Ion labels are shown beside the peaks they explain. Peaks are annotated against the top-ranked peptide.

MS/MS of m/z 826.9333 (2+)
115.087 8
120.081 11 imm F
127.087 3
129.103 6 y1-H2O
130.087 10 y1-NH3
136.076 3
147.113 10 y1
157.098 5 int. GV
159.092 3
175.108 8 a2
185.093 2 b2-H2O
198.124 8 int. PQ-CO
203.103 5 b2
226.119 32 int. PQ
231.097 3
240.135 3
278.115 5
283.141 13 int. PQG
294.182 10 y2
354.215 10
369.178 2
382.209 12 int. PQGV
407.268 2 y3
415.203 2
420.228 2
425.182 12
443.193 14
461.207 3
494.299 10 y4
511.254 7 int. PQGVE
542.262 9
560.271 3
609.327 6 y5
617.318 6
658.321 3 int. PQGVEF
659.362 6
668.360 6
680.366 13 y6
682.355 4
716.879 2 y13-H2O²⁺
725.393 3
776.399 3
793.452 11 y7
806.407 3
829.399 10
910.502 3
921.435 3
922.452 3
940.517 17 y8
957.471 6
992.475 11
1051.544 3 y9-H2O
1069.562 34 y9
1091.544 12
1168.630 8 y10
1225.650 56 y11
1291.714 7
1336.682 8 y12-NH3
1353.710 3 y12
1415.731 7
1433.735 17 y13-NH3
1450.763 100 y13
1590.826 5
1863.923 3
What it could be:
1. TTPQGVEFLAN[Deamidated]SLFK 99%
Modifications: deamidation on N11
Calculated mass: 1651.8457 Da
Matched intensity: 70%
Backbone bonds with an ion: 13 of 14
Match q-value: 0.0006

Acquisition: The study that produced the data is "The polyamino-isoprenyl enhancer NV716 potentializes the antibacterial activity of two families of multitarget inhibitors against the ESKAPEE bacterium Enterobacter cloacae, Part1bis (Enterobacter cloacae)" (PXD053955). The analysed material came from Enterobacter cloacae. Digestion protease: trypsin. Instrument: Q Exactive Plus. Note that fragments of known charge are reported as if singly charged.